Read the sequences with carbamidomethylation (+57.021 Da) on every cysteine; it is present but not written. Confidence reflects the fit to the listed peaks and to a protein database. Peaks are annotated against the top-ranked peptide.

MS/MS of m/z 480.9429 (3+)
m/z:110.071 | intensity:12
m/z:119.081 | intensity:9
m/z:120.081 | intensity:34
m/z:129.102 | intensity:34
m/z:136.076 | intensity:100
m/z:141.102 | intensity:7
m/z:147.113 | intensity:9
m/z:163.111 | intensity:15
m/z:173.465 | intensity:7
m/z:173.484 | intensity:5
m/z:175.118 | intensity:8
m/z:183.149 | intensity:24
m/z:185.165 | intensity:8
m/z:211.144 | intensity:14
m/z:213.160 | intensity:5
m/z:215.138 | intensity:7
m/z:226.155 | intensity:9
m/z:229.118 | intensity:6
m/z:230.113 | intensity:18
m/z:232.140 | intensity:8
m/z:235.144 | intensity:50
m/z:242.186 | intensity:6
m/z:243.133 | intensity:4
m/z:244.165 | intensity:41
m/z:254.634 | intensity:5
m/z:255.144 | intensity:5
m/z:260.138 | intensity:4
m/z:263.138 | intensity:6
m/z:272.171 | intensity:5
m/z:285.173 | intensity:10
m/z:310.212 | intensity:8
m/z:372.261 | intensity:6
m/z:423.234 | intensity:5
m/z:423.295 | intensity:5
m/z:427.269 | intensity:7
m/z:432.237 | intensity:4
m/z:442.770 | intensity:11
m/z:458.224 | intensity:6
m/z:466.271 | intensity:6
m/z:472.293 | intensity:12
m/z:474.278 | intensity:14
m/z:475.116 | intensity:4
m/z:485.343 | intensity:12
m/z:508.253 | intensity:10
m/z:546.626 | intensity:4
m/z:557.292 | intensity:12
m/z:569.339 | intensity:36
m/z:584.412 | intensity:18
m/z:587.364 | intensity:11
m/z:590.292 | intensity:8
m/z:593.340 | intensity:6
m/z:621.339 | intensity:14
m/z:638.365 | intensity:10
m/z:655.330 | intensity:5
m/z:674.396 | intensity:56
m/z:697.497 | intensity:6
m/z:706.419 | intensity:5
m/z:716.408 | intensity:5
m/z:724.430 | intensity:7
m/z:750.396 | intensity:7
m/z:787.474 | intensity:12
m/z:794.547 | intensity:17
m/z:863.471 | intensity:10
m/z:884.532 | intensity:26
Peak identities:
- y1, 175.118
- y2, 232.140
- y3, 474.278
- y4, 587.364
- y5, 674.396
- y6, 787.474
- y7, 884.532
- y7^2, 442.770
- b2, 230.113
- b4, 458.224
- b5, 557.292
- b7-NH3, 750.396
- int(VPL), 310.212
Top hit: TQIDVPLSLK[+114.0429]GR (99%)
Elemental formula: C62H109N19O20
Precursor mass error: -1.9 ppm
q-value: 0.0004
Protein: Receptor-interacting serine/threonine-protein kinase 1 (Ripk1, Q60855)
Residues: 106-117
Stretches of unproven order: T1-Q2, I3-D4

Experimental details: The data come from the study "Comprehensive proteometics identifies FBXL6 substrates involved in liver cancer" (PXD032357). Sample source (organism): Mus musculus. Sample details: material: liver tissue; health: normal tissue. The proteins had been digested by trypsin. Instrument and fragmentation method: Orbitrap Fusion, HCD.